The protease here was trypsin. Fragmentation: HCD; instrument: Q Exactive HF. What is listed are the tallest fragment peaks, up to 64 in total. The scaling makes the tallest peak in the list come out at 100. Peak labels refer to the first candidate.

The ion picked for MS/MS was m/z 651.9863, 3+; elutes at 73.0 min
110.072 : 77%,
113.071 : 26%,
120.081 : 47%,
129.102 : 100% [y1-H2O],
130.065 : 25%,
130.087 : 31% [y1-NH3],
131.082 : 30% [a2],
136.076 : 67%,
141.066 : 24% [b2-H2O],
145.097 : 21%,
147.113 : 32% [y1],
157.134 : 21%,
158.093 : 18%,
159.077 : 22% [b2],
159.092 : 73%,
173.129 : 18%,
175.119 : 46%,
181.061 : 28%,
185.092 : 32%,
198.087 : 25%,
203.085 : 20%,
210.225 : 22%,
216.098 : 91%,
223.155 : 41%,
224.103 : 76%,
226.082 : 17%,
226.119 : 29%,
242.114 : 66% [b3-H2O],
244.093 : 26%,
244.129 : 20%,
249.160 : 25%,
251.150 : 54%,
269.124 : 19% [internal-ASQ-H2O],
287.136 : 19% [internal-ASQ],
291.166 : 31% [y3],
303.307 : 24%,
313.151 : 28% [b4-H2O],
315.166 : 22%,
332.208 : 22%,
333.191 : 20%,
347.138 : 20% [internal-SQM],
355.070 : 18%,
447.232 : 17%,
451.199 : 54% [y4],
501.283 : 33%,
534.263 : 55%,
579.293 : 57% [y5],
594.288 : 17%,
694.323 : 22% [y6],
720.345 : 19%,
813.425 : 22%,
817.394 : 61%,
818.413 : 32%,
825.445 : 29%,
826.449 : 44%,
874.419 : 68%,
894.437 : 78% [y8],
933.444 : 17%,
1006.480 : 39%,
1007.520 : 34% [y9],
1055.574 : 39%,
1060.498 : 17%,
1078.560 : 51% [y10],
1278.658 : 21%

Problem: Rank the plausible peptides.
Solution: GTTASQMAQALSLDKC[+57.0215]SGK
ID confidence: 99%

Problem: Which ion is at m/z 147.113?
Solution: At m/z 147.113: y1, corresponding to the last residue (K), charge 1+.

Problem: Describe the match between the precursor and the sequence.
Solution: theoretical_mz=651.9838; error=+3.8 ppm.

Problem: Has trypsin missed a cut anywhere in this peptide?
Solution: Missed cleavages: 1; C-terminal to K15.